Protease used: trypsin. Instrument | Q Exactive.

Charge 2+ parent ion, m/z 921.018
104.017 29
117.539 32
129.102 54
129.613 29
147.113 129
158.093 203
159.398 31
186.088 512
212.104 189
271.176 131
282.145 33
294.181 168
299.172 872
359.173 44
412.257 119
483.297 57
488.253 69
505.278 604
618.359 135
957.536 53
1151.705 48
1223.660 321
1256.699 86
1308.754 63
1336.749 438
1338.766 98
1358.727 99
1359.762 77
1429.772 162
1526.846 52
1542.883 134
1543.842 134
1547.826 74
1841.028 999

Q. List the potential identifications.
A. NAIIATGSRPIELPNFK
Reliability: secure
Competing matches: none

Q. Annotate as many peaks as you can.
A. y1 = 147.11 | y2 = 294.18 | y4 = 505.28 | y5 = 618.36 | y8 = 957.54 | y12 = 1358.73 | y13 = 1429.77 | y14 = 1542.88 | b2 = 186.09 | b3 = 299.17 | b4 = 412.26 | b5 = 483.30 | b12 = 1223.66 | b13 = 1336.75 | b15 = 1547.83 | y1-H2O = 129.10 | y4-NH3 = 488.25 | b3-NH3 = 282.15 | a2 = 158.09 | a3 = 271.18 | parent = 1841.03 | int PN = 212.10 | int PNF = 359.17

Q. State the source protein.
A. Dihydrolipoyl dehydrogenase (pdhD, P21880), residues 142 to 158.

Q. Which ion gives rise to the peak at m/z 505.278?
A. The annotation at m/z 505.278 is y4, which stands for the last 4 residues (PNFK), charge 1+.

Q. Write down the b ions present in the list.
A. b2, b3, b4, b5, b12, b13 and b15.